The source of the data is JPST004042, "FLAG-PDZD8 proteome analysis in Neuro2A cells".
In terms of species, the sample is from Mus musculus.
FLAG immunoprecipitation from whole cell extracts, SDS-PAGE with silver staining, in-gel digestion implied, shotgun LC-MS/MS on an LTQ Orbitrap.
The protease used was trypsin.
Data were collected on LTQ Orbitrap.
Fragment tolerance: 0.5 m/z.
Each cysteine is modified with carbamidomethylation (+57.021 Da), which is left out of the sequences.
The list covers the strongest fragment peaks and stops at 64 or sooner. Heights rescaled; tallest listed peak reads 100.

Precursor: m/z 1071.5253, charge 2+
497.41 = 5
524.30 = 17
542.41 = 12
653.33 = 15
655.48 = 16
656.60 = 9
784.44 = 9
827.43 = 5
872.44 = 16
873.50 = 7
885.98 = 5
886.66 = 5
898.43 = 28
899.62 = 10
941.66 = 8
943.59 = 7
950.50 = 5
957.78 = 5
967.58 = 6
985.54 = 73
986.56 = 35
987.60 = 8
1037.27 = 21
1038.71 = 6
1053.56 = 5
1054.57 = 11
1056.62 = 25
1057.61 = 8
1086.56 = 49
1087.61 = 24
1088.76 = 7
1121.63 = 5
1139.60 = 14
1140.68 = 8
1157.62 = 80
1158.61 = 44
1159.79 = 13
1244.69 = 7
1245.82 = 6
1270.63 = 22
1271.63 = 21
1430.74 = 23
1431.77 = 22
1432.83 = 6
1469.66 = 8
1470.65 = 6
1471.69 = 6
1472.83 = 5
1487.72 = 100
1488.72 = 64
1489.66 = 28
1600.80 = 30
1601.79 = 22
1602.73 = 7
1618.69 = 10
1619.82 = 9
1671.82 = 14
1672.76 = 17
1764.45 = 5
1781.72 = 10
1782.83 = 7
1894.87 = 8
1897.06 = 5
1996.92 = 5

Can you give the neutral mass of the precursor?
Neutral mass: 2141.036 Da; formula: (m/z − 1.00728) × 2.

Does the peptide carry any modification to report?
None to report.

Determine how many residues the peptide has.
Residues: 19.

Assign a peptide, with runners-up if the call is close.
LEEVALGCLATSNMEYLTK
Reliability: firm, 99%
Could also be: none

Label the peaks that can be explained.
524.30	y4 or b5-H2O
542.41	b5
653.33	y5
655.48	b6
784.44	y6
827.43	y15-H2O²⁺
872.44	b8
873.50	b8 13C
885.98	y16²⁺
898.43	y7
899.62	y7 13C
941.66	y17-H2O²⁺
950.50	y17²⁺
985.54	y8 or b9
1038.71	b10-H2O
1056.62	b10
1057.61	b10 13C
1086.56	y9
1087.61	y9 13C
1139.60	b11-H2O or y10-H2O
1157.62	y10
1158.61	y10 13C
1244.69	b12
1245.82	b12 13C
1270.63	y11
1271.63	y11 13C
1430.74	y12
1431.77	y12 13C
1469.66	y13-H2O
1487.72	y13
1488.72	y13 13C
1600.80	y14
1618.69	b15
1619.82	b15 13C
1671.82	y15
1672.76	y15 13C
1781.72	b16
1782.83	b16 13C
1894.87	b17

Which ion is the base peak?
The ion at m/z 1487.72 is y13, corresponding to the last 13 residues (GCLATSNMEYLTK), charge 1+.

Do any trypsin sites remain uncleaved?
No missed sites.

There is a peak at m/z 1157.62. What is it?
m/z 1157.62 corresponds to y10, i.e. the last 10 residues (ATSNMEYLTK), charge 1+.

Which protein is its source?
PDZ domain-containing protein 8 (Pdzd8, B9EJ80), residues 729 to 747.